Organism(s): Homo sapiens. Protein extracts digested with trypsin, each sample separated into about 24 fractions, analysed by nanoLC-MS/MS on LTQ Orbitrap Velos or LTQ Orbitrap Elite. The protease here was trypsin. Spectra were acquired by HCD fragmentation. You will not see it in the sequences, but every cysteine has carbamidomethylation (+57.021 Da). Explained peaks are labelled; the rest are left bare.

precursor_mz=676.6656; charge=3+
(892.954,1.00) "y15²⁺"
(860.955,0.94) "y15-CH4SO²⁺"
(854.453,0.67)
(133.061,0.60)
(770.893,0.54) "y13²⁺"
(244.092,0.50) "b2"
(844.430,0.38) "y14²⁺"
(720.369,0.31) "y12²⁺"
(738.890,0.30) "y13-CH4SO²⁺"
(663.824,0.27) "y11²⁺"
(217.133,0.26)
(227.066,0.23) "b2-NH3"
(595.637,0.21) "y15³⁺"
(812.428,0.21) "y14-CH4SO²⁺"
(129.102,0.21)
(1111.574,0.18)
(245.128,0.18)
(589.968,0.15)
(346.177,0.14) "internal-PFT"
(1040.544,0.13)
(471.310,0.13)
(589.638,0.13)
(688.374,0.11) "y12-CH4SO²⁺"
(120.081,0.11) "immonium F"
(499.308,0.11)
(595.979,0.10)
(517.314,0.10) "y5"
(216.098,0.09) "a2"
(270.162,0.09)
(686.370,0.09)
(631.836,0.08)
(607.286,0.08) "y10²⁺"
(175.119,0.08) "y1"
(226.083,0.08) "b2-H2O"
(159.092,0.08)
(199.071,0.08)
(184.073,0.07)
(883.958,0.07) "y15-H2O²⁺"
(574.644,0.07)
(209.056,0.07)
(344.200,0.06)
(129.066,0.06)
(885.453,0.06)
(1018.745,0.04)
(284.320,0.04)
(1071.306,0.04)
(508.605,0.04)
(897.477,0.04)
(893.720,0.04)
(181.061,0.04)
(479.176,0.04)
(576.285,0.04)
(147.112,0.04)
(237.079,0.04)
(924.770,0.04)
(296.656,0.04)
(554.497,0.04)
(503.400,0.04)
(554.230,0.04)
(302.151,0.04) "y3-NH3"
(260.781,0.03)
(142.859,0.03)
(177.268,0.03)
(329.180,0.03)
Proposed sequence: DQPFTILYRDM(ox)DVVSGR [almost certain, 99%]
Mods: oxidation on M11; Formula: C88H138N24O29S; Monoisotopic mass: 2026.9782 Da; Error: -1.6 ppm; Share of listed intensity explained: 57%; From protein: Fibulin-5 (FBLN5, Q9UBX5); Protein's organism: Homo sapiens; Order not fixed by the main ion series: D1-Q2, Y8-D12, V13-G16